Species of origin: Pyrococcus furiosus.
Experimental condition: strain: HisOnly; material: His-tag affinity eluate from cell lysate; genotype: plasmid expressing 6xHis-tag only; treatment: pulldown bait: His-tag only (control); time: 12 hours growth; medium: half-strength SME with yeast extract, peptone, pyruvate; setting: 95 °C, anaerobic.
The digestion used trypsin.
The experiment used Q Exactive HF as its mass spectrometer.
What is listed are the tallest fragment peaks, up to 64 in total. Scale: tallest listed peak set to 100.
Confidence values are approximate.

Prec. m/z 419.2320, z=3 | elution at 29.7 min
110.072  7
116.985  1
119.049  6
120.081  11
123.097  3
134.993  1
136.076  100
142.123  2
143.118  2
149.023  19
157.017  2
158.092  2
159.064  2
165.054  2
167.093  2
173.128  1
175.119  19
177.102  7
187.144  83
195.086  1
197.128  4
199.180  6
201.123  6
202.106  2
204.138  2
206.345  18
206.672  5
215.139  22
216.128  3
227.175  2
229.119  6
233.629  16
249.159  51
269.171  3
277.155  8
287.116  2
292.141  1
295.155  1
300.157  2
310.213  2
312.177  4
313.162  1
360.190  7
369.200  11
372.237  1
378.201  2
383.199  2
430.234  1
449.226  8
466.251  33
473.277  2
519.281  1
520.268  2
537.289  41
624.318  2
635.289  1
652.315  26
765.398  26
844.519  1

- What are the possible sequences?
  YITIIDAPGHR (99%)

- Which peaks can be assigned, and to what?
  136.076 (imm(Y)), 187.144 (IT-CO internal), 249.159 (a2), 537.289 (y5), 466.251 (y4), 765.398 (y7), 652.315 (y6), 215.139 (IT internal), 175.119 (y1), 233.629 (y4++), 369.200 (y3), 277.155 (b2), 449.226 (y4-NH3), 360.190 (b3-H2O), 110.072 (imm(H)), 229.119 (ID internal), 199.180 (II-CO internal), 201.123 (ID-CO internal), 312.177 (y2), 197.128 (IT-H2O internal), 378.201 (b3), 473.277 (b4-H2O), 383.199 (y7++), 158.092 (y1-NH3), 300.157 (IDA internal), 167.093 (GH-CO internal), 227.175 (II internal), 292.141 (PGH internal), 195.086 (GH internal), 635.289 (y6-NH3)

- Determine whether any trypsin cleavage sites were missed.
  There are none.

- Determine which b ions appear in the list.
  b2 and b3.